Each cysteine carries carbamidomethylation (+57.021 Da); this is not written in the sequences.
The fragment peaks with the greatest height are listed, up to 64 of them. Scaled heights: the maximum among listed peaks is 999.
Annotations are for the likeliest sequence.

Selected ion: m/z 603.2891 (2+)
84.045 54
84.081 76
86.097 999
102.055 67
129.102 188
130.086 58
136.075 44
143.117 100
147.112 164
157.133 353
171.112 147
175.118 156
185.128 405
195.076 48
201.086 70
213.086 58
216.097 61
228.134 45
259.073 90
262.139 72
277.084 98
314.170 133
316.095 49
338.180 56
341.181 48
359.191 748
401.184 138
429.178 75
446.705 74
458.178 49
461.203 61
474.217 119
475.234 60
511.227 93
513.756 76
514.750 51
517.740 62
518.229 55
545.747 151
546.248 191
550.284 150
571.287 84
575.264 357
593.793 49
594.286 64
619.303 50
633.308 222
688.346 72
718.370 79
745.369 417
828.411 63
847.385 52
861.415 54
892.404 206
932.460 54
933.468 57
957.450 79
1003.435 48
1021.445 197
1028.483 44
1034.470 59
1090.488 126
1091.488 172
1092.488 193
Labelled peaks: 84.045 (imm(E-H2O)) | 84.081 (imm(K-NH3)) | 86.097 (imm(L/I)) | 102.055 (imm(E)) | 129.102 (y_1-H2O) | 130.086 (y_1-NH3) | 147.112 (y_1) | 157.133 (a_2) | 185.128 (b_2) | 201.086 (internal-AE) | 213.086 (internal-DP) | 259.073 (internal-EM(ox)-H2O) | 262.139 (y_2) | 277.084 (internal-EM(ox)) | 314.170 (b_3) | 341.181 (y_3-H2O) | 359.191 (y_3) | 446.705 (y_8^2) | 461.203 (b_4) | 474.217 (y_4) | 511.227 (y_9^2) | 518.229 (b_5) | 571.287 (parent-CH4SO^2) | 575.264 (y_5) | 594.286 (parent-H2O^2) | 688.346 (y_6) | 745.369 (y_7) | 828.411 (y_8-CH4SO) | 847.385 (b_8) | 892.404 (y_8) | 957.450 (y_9-CH4SO) | 1003.435 (y_9-H2O) | 1021.445 (y_9) | 1028.483 (y_10-CH4SO) | 1092.488 (y_10)
Rank 1: LAEM(ox)GITDPDK
Match probability: 99%
Modifications: oxidation on M4; Formula: C50H84N12O20S; Mass error: -0.8 ppm; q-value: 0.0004
Probably co-isolated: IGGDDLGTHYR/2 at m/z 602.29, with 171.112 (b_2) | 175.118 (y_1) | 228.134 (b_3) | 338.180 (y_2) | 633.308 (y_5) | 861.415 (y_7) | 1090.488 (y_10)

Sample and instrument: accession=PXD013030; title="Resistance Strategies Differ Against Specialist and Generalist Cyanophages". Experimental condition: organism: Synechococcus; treatment: cyanophage infection. Digestion protease: trypsin. How were the spectra acquired? On Q Exactive, using HCD.